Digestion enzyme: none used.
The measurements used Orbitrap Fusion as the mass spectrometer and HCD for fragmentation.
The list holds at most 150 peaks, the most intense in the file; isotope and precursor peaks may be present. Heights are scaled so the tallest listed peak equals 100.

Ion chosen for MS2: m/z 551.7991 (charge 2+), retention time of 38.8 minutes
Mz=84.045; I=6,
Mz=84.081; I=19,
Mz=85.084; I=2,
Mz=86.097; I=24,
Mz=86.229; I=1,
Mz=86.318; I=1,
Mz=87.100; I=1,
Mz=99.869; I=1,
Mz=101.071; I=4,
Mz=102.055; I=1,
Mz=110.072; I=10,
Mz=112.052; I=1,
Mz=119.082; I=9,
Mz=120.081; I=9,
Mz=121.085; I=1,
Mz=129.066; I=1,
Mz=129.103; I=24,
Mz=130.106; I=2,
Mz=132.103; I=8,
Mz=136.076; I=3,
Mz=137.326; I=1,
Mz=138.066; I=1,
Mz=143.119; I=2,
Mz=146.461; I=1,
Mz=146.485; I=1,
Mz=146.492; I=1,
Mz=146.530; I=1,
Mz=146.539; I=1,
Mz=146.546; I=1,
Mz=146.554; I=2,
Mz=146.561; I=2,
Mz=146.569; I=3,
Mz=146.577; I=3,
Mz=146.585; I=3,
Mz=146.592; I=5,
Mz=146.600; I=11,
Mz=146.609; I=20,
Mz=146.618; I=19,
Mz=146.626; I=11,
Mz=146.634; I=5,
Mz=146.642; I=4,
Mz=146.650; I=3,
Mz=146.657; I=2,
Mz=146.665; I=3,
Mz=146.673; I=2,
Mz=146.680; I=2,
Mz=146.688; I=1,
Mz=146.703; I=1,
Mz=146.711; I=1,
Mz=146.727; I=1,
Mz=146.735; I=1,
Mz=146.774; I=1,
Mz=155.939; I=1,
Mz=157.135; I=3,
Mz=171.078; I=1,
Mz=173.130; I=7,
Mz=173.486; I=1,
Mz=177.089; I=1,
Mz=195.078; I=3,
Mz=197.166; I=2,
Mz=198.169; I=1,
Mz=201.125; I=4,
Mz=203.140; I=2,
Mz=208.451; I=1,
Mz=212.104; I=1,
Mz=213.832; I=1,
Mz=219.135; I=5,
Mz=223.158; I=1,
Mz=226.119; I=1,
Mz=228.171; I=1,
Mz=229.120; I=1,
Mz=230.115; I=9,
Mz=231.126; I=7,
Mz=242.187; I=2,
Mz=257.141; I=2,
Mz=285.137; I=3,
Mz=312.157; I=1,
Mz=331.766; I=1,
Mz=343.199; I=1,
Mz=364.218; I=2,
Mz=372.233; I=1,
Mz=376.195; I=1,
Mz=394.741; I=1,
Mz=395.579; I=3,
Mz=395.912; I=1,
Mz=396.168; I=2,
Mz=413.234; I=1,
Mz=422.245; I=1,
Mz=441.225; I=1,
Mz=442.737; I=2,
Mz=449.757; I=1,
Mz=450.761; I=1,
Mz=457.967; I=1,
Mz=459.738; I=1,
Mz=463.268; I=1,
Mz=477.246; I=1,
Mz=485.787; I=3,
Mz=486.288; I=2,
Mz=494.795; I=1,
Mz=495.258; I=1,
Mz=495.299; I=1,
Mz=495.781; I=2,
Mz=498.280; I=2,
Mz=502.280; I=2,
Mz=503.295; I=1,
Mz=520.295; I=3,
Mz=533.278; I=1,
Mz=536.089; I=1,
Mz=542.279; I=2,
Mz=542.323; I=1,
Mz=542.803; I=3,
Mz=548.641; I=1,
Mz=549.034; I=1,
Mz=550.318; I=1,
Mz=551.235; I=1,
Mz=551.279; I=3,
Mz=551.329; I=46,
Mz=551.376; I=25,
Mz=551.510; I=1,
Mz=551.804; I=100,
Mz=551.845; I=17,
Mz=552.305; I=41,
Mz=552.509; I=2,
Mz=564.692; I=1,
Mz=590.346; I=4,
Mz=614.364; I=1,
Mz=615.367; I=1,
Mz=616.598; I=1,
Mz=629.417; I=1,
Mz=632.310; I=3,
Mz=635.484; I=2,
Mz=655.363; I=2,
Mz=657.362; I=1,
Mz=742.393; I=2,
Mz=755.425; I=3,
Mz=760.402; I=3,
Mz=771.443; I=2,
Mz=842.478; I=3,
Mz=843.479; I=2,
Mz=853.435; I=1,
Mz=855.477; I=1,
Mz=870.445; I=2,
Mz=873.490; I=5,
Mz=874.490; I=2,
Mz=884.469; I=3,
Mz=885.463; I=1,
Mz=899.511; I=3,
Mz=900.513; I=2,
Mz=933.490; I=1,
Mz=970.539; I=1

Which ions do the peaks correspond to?
132.103: y1 +L | 219.135: y2 +S | 632.310: y5 +HFE | 760.402: y6 +K | 873.490: y7 +I | 230.115: b2 +TQ | 343.199: b3 +I | 755.425: b6 +KHF | 884.469: b7 +E | 442.737: b7(2+) | 201.125: y2-H2O | 742.393: y6-H2O | 855.477: y7-H2O | 212.104: b2-H2O | 590.346: b5-H2O | 477.246: b8-H2O(2+) | 542.803: p-H2O(2+) | 551.804: p(2+) | 413.234: int(KHF) | 542.279: int(KHFE) | 84.045: imm(E-H2O) | 84.081: imm(K-NH3) | 86.097: imm(L/I) | 101.071: imm(Q) | 102.055: imm(E) | 110.072: imm(H) | 120.081: imm(F) | 85.084: imm(K-NH3) 13C | 87.100: imm(L/I) 13C | 121.085: imm(F) 13C | 552.305: p(2+) 13C | 874.490: y7 13C

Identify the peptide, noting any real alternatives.
- TQIKHFESL [99%]

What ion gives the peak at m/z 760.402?
The peak at m/z 760.402 belongs to y6, i.e. the last 6 residues (KHFESL), charge 1+.

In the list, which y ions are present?
y1, y2, y5, y6 and y7.

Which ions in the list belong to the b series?
b2, b3, b6 and b7.